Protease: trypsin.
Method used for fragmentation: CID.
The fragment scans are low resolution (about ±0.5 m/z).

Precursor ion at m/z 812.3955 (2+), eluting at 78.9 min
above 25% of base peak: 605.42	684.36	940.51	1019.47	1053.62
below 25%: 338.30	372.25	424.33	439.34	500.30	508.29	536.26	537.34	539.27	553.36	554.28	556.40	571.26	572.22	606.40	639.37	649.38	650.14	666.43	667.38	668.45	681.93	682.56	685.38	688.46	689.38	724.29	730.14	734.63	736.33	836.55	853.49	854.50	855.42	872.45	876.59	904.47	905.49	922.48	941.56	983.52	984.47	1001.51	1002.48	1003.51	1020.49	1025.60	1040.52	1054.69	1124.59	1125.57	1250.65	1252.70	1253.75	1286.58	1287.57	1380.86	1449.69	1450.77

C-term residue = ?
The residue is arginine (R).

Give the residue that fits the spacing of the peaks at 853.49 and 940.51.
Peak-to-peak difference 87.02; matches serine (S), residue mass 87.03.

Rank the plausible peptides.
DQQQAISTM[+15.9949]PGIYR - very high, 99%

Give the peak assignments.
338.30 (y2), 372.25 (b3), 500.30 (b4), 508.29 (y4), 553.36 (b5-18), 554.28 (b5-17), 571.26 (b5), 572.22 (b5 M+1), 605.42 (y5), 606.40 (y5 M+1), 666.43 (b6-18), 667.38 (b6-17), 668.45 (b6-17 M+1), 684.36 (b6), 685.38 (b6 M+1), 853.49 (y7), 854.50 (y7 M+1), 872.45 (b8), 922.48 (y8-18), 940.51 (y8), 941.56 (y8 M+1), 1001.51 (b9-18), 1019.47 (b9), 1020.49 (b9 M+1), 1053.62 (y9), 1054.69 (y9 M+1), 1124.59 (y10), 1125.57 (y10 M+1), 1252.70 (y11), 1253.75 (y11 M+1), 1286.58 (b12), 1287.57 (b12 M+1), 1449.69 (b13), 1450.77 (b13 M+1)

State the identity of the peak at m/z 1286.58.
m/z 1286.58 = b12; the first 12 residues (DQQQAISTMPGI), charge 1+.

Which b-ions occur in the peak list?
b3, b4, b5, b6, b8, b9, b12 and b13.